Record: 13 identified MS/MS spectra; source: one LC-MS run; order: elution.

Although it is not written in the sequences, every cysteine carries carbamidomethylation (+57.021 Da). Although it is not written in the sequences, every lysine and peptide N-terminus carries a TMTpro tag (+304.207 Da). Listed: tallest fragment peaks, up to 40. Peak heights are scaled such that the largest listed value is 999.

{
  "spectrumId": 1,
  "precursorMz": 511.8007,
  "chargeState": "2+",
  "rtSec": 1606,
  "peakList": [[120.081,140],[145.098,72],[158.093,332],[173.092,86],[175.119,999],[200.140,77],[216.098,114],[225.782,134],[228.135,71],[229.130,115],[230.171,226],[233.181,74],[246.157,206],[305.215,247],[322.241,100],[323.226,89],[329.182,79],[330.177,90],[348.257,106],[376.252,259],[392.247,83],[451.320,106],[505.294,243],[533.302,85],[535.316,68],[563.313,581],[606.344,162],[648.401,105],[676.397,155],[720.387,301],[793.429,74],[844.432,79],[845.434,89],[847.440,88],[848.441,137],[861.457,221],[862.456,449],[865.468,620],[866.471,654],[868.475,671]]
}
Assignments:
* 175.119 = y1+ +R
* 246.157 = y2+ +A
* 392.247 = b1+ +S
* 563.313 = b3+ +GN
* 676.397 = b4+ +I
* 158.093 = y1-NH3+
* 229.130 = y2-NH3+
* 330.177 = y3-NH3+
* 535.316 = a3+
* 648.401 = a4+
* 329.182 = NIT internal
* 305.215 = cleaved tag
Leading candidate: SGNITAR (0.98)
Mods: only the fixed ones | Elemental formula: C36[13C]7H76N12[15N]2O14 | Mass error: +2.7 ppm | Cleavages seen: 5 of 6 | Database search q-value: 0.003 | Protein: FERRY endosomal RAB5 effector complex subunit 3 (Ferry3, D4A770)

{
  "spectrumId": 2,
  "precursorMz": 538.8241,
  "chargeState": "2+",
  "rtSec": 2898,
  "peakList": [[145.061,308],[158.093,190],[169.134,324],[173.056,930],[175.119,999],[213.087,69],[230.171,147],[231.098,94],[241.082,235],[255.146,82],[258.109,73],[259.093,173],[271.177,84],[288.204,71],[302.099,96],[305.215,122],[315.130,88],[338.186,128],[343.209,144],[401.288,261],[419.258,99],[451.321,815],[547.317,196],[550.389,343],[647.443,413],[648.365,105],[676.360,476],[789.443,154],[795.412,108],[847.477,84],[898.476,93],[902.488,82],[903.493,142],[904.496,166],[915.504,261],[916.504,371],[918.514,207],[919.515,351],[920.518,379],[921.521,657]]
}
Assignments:
* 175.119 = y1+ +R
* 288.204 = y2+ +I
* 401.288 = y3+ +L
* 419.258 = b2+ +GG
* 547.317 = b3+ +Q
* 676.360 = b4+ +E
* 789.443 = b5+ +L
* 158.093 = y1-NH3+
* 271.177 = y2-NH3+
* 648.365 = a4+
* 315.130 = GQE internal
* 305.215 = cleaved tag
Leading candidate: GGQELIR (0.95)
Mods: only the fixed ones | Elemental formula: C40[13C]7H82N12[15N]2O14 | Mass error: +2.4 ppm | Cleavages seen: 5 of 6 | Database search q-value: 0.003 | Protein: Intercellular adhesion molecule 5 (Icam5, D4A435)

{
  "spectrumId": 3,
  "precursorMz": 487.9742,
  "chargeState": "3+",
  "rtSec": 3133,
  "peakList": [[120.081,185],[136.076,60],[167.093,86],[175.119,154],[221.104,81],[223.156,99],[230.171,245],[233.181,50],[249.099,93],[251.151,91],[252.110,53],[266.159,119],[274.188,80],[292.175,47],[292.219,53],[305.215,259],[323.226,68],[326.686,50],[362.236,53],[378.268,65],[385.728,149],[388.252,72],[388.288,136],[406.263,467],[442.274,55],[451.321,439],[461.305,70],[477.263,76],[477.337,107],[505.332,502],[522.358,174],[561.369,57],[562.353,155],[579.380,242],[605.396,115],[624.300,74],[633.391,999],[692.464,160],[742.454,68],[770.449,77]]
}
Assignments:
* 451.321 = y1+ +K
* 579.380 = y2+ +Q
* 692.464 = y3+ +L
* 406.263 = b1+ +T
* 505.332 = b2+ +V
* 633.391 = b3+ +Q
* 770.449 = b4+ +H
* 385.728 = b4++
* 442.274 = b5++ +L
* 561.369 = y2-H2O+
* 562.353 = y2-NH3+
* 378.268 = a1+
* 477.337 = a2+
* 605.396 = a3+
* 742.454 = a4+
* 223.156 = HL-CO internal
* 251.151 = HL internal
* 305.215 = cleaved tag
Leading candidate: TVQHLQK (0.99)
Mods: only the fixed ones | Elemental formula: C53[13C]14H114N14[15N]4O17 | Mass error: +3.2 ppm | Cleavages seen: 6 of 6 | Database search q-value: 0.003 | Protein: Rho GTPase activating protein 25 (Arhgap25, A0A8I6A5M6)

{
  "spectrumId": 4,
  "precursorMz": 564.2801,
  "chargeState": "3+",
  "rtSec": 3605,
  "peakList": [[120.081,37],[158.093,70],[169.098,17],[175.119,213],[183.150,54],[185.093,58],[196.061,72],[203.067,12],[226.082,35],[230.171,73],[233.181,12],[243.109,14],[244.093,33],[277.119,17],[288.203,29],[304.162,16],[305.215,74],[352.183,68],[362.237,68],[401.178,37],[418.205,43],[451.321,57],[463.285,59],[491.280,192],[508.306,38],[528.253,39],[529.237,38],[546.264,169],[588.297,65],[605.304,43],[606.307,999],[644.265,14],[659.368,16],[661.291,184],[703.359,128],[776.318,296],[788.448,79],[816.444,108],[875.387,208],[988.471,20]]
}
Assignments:
* 175.119 = y1+ +R
* 304.162 = y2+ +E
* 418.205 = y3+ +N
* 546.264 = y4+ +Q
* 661.291 = y5+ +D
* 776.318 = y6+ +D
* 875.387 = y7+ +V
* 988.471 = y8+ +L
* 362.237 = b1+ +G
* 491.280 = b2+ +E
* 606.307 = b3+ +D
* 703.359 = b4+ +P
* 816.444 = b5+ +L
* 158.093 = y1-NH3+
* 401.178 = y3-NH3+
* 528.253 = y4-H2O+
* 529.237 = y4-NH3+
* 644.265 = y5-NH3+
* 588.297 = b3-H2O+
* 463.285 = a2+
* 788.448 = a5+
* 243.109 = QN internal
* 244.093 = DQ internal
* 305.215 = cleaved tag
Leading candidate: GEDPLVDDQNER (0.99)
Mods: only the fixed ones | Elemental formula: C63[13C]7H112N18[15N]2O28 | Mass error: +3.2 ppm | Cleavages seen: 11 of 11 | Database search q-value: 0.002 | Protein: SLIT-ROBO Rho GTPase activating protein 3 (Srgap3, A0A8I6GHT9)

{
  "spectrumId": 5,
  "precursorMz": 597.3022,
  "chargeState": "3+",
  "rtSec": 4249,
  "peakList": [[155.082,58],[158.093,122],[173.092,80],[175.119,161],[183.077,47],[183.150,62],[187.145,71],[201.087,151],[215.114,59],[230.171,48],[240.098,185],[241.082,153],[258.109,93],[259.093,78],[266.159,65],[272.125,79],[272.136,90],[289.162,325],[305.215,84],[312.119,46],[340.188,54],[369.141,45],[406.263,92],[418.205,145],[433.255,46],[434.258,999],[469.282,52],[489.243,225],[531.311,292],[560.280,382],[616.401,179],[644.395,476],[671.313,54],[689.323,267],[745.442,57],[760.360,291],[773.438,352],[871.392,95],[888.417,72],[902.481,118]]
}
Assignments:
* 175.119 = y1+ +R
* 289.162 = y3+ +GG
* 418.205 = y4+ +E
* 489.243 = y5+ +A
* 560.280 = y6+ +A
* 689.323 = y7+ +E
* 760.360 = y8+ +A
* 888.417 = y9+ +Q
* 434.258 = b1+ +E
* 531.311 = b2+ +P
* 644.395 = b3+ +L
* 773.438 = b4+ +E
* 902.481 = b5+ +E
* 158.093 = y1-NH3+
* 215.114 = y2-NH3+
* 272.136 = y3-NH3+
* 671.313 = y7-H2O+
* 871.392 = y9-NH3+
* 406.263 = a1+
* 616.401 = a3+
* 745.442 = a4+
* 173.092 = AE-CO internal
* 183.077 = AE-H2O internal
* 201.087 = AE internal
* 240.098 = EQ-H2O internal
* 241.082 = EE-H2O internal
* 258.109 = EQ internal
* 259.093 = EE internal
* 272.125 = AEA internal
* 340.188 = PLE internal
* 305.215 = cleaved tag
Leading candidate: EPLEEQAEAAEGGR (0.99)
Mods: only the fixed ones | Elemental formula: C68[13C]7H121N19[15N]2O29 | Mass error: +1.8 ppm | Cleavages seen: 12 of 13 | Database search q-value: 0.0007 | Protein: Myosin XVIIIa (Myo18a, A0A8I5Y6H7)

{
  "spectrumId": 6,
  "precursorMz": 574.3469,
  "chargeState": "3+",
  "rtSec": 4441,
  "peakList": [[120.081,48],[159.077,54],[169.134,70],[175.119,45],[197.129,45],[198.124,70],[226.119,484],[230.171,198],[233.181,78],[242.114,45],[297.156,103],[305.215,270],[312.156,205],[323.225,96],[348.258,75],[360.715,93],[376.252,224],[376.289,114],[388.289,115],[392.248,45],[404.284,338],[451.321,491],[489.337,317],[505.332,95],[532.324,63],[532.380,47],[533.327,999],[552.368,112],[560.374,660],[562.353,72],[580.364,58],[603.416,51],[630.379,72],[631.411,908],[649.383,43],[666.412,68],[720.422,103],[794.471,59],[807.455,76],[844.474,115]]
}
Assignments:
* 451.321 = y1+ +K
* 552.368 = y2+ +T
* 666.412 = y3+ +N
* 794.471 = y5+ +GA
* 376.252 = b1+ +A
* 489.337 = b2+ +L
* 560.374 = b3+ +A
* 631.411 = b4+ +A
* 649.383 = y3-NH3+
* 720.422 = y4-NH3+
* 360.715 = y4-NH3++
* 348.258 = a1+
* 532.380 = a3+
* 603.416 = a4+
* 198.124 = PQ-CO internal
* 226.119 = PQ internal
* 297.156 = APQ internal
* 305.215 = cleaved tag
Leading candidate: ALAAPQAGANTK (0.99)
Mods: only the fixed ones | Elemental formula: C63[13C]14H131N17[15N]4O22 | Mass error: +3.5 ppm | Cleavages seen: 8 of 11 | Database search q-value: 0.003 | Protein: Zinc finger C2HC domain-containing protein 1A (Zc2hc1a, A0A8I6AU51)

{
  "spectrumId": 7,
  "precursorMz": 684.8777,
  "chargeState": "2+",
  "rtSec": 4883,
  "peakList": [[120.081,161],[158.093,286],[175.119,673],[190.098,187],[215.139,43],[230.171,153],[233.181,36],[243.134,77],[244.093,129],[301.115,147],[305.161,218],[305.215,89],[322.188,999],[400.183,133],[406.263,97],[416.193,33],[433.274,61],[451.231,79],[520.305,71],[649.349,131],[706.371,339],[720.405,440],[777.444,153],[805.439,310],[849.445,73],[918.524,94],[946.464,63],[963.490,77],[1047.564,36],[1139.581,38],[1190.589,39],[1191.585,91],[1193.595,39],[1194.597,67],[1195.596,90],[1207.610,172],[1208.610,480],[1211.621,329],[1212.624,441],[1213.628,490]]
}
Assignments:
* 175.119 = y1+ +R
* 322.188 = y2+ +F
* 451.231 = y3+ +E
* 720.405 = y6+ +GVI
* 849.445 = y7+ +E
* 963.490 = y8+ +N
* 406.263 = b1+ +T
* 520.305 = b2+ +N
* 649.349 = b3+ +E
* 706.371 = b4+ +G
* 805.439 = b5+ +V
* 918.524 = b6+ +I
* 1047.564 = b7+ +E
* 158.093 = y1-NH3+
* 305.161 = y2-NH3+
* 946.464 = y8-NH3+
* 777.444 = a5+
* 215.139 = IE-CO internal
* 243.134 = IE internal
* 244.093 = NE internal
* 301.115 = NEG internal
* 400.183 = NEGV internal
* 120.081 = imm F
* 305.215 = cleaved tag
Leading candidate: TNEGVIEFR (0.99)
Mods: only the fixed ones | Elemental formula: C54[13C]7H98N14[15N]2O19 | Mass error: +2.8 ppm | Cleavages seen: 8 of 8 | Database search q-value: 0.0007

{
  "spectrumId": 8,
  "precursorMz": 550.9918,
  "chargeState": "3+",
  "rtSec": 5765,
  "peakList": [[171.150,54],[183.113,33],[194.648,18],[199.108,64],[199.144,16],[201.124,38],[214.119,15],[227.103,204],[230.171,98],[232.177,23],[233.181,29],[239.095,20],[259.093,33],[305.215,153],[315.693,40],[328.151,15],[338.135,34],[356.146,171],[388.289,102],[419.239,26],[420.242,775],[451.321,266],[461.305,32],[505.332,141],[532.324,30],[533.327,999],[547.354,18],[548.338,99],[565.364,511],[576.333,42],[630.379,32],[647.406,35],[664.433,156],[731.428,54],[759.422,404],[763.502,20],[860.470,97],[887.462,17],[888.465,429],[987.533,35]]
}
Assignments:
* 451.321 = y1+ +K
* 565.364 = y2+ +N
* 664.433 = y3+ +V
* 763.502 = y4+ +V
* 420.242 = b1+ +D
* 533.327 = b2+ +I
* 630.379 = b3+ +P
* 759.422 = b4+ +E
* 888.465 = b5+ +E
* 987.533 = b6+ +V
* 547.354 = y2-H2O+
* 548.338 = y2-NH3+
* 647.406 = y3-NH3+
* 505.332 = a2+
* 731.428 = a4+
* 860.470 = a5+
* 171.150 = VV-CO internal
* 199.108 = PE-CO internal
* 199.144 = VV internal
* 214.119 = VN internal
* 227.103 = PE internal
* 259.093 = EE internal
* 338.135 = PEE-H2O internal
* 356.146 = PEE internal
* 305.215 = cleaved tag
Leading candidate: DIPEEVVNK (0.99)
Mods: only the fixed ones | Elemental formula: C61[13C]14H125N13[15N]4O23 | Mass error: +3.0 ppm | Cleavages seen: 8 of 8 | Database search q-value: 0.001 | Protein: Sulfotransferase 1 family member D1 (Sult1d1, G3V9R3)

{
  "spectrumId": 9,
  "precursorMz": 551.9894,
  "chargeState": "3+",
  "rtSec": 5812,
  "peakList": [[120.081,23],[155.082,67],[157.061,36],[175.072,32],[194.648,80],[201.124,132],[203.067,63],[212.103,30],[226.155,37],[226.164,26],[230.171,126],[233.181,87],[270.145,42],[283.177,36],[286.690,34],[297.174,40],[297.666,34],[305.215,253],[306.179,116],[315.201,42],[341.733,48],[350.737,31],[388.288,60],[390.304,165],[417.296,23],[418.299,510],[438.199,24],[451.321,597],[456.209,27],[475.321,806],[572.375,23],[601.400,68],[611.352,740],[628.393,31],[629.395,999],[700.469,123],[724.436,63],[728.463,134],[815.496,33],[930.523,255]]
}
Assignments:
* 451.321 = y1+ +K
* 226.164 = y1++
* 611.352 = y2+ +C
* 306.179 = y2++
* 724.436 = y3+ +I
* 418.299 = b1+ +L
* 475.321 = b2+ +G
* 572.375 = b3+ +P
* 629.395 = b4+ +G
* 728.463 = b5+ +V
* 815.496 = b6+ +S
* 930.523 = b7+ +D
* 297.666 = y2-NH3++
* 390.304 = a1+
* 601.400 = a4+
* 700.469 = a5+
* 155.082 = GP internal
* 175.072 = SD-CO internal
* 203.067 = SD internal
* 212.103 = GPG internal
* 456.209 = PGVSD internal
* 305.215 = cleaved tag
Leading candidate: LGPGVSDICK (0.99)
Mods: only the fixed ones | Elemental formula: C60[13C]14H126N14[15N]4O21S | Mass error: +2.8 ppm | Cleavages seen: 9 of 9 | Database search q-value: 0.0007 | Protein: Prosaposin (Psap, P10960)

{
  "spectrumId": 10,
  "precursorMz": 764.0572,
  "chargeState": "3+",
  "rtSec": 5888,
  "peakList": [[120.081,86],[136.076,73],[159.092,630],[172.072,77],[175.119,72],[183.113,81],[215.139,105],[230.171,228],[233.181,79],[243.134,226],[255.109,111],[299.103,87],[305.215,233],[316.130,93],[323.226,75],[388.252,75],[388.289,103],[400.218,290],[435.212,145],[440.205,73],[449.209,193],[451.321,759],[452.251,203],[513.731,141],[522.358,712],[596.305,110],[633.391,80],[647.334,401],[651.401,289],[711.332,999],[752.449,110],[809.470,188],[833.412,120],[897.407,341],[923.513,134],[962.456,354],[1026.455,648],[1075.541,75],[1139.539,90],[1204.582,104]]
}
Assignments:
* 451.321 = y1+ +K
* 522.358 = y2+ +A
* 651.401 = y3+ +E
* 752.449 = y4+ +T
* 809.470 = y5+ +G
* 923.513 = y6+ +N
* 452.251 = b1+ +M[Oxidation]
* 596.305 = b3+ +SG
* 711.332 = b4+ +D
* 897.407 = b5+ +W
* 1026.455 = b6+ +E
* 1139.539 = b7+ +L
* 633.391 = y3-H2O+
* 647.334 = b4-CH4SO+
* 833.412 = b5-CH4SO+
* 962.456 = b6-CH4SO+
* 1075.541 = b7-CH4SO+
* 1204.582 = b8-CH4SO+
* 172.072 = NG internal
* 215.139 = EL-CO internal
* 243.134 = EL internal
* 316.130 = WE internal
* 159.092 = imm W
* 305.215 = cleaved tag
Leading candidate: M[Oxidation]SGDWELEVNGTEAK (0.99)
Mods: oxidation on M1 | Elemental formula: C86[13C]14H158N20[15N]4O34S | Mass error: +2.3 ppm | Cleavages seen: 12 of 14 | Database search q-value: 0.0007 | Protein: Complement component 1 Q subcomponent-binding protein, mitochondrial (C1qbp, O35796)

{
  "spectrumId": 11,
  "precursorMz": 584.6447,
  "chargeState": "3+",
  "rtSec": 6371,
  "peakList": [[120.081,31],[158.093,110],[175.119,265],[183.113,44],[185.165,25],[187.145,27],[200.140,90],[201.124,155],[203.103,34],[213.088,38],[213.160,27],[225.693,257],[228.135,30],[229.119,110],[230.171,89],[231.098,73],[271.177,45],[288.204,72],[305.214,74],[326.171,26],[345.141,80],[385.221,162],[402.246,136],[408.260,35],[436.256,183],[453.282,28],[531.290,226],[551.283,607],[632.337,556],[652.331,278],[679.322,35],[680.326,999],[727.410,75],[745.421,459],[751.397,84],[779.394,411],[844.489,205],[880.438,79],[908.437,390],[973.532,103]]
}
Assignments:
* 175.119 = y1+ +R
* 288.204 = y2+ +L
* 402.246 = y3+ +N
* 531.290 = y4+ +E
* 632.337 = y5+ +T
* 745.421 = y6+ +L
* 844.489 = y7+ +V
* 973.532 = y8+ +E
* 436.256 = b1+ +M
* 551.283 = b2+ +D
* 680.326 = b3+ +E
* 779.394 = b4+ +V
* 908.437 = b5+ +E
* 158.093 = y1-NH3+
* 271.177 = y2-NH3+
* 385.221 = y3-NH3+
* 727.410 = y6-H2O+
* 408.260 = a1+
* 652.331 = a3+
* 751.397 = a4+
* 880.438 = a5+
* 185.165 = VL-CO internal
* 200.140 = NL-CO internal
* 201.124 = EV-CO internal
* 203.103 = TE-CO internal
* 213.088 = TE-H2O internal
* 213.160 = VL internal
* 228.135 = NL internal
* 229.119 = EV internal
* 231.098 = TE internal
* 345.141 = TEN internal
* 305.214 = cleaved tag
Leading candidate: MDEVEVLTENLR (0.99)
Mods: only the fixed ones | Elemental formula: C68[13C]7H127N17[15N]2O26S | Mass error: +1.5 ppm | Cleavages seen: 11 of 11 | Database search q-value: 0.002 | Protein: Rabenosyn, RAB effector (Rbsn, D3ZL11)

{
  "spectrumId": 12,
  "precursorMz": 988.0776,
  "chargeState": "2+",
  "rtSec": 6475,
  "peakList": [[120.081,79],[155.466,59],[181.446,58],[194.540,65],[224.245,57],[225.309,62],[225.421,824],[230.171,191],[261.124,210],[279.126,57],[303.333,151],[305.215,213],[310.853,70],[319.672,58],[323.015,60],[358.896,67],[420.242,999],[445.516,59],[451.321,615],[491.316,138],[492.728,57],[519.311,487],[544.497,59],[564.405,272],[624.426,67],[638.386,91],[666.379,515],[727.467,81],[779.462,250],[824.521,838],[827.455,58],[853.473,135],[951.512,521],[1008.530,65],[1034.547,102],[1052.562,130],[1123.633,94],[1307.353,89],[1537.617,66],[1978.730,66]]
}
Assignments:
* 451.321 = y1+ +K
* 564.405 = y2+ +I
* 727.467 = y3+ +Y
* 824.521 = y4+ +P
* 420.242 = b1+ +D
* 519.311 = b2+ +V
* 666.379 = b3+ +F
* 779.462 = b4+ +L
* 951.512 = b6+ +GD
* 1052.562 = b7+ +T
* 1034.547 = b7-H2O+
* 491.316 = a2+
* 638.386 = a3+
* 261.124 = PY internal
* 120.081 = imm F
* 305.215 = cleaved tag
Leading candidate: DVFLGDTVPYIK (0.99)
Mods: only the fixed ones | Elemental formula: C81[13C]14H149N15[15N]4O25 | Mass error: +4.2 ppm | Cleavages seen: 10 of 11 | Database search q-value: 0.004 | Protein: PDZ domain-containing protein 8 (Pdzd8, D3ZXY2)

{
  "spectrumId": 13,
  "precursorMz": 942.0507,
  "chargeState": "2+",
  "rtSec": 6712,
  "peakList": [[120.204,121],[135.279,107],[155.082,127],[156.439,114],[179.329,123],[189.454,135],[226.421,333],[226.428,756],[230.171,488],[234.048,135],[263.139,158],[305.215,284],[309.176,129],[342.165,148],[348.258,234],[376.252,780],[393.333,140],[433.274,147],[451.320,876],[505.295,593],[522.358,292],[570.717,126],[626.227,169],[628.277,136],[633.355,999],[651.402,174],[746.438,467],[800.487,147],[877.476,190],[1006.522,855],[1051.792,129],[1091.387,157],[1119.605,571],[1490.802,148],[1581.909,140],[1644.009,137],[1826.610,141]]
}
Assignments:
* 451.320 = y1+ +K
* 522.358 = y2+ +A
* 651.402 = y3+ +E
* 376.252 = b1+ +A
* 505.295 = b2+ +E
* 633.355 = b3+ +Q
* 746.438 = b4+ +L
* 877.476 = b5+ +M
* 1006.522 = b6+ +E
* 1119.605 = b7+ +I
* 1490.802 = y10-NH3+
* 348.258 = a1+
* 305.215 = cleaved tag
Leading candidate: AEQLMEILEAK (0.99)
Mods: only the fixed ones | Elemental formula: C71[13C]14H145N15[15N]4O25S | Mass error: +7.3 ppm | Cleavages seen: 10 of 10 | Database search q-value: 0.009

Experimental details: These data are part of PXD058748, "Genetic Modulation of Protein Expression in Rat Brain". Sampled organism(s): Rattus norvegicus. Recorded for this sample: material: whole brain. Protease for the digest: trypsin. Instrument: Orbitrap Fusion (fragmentation by HCD).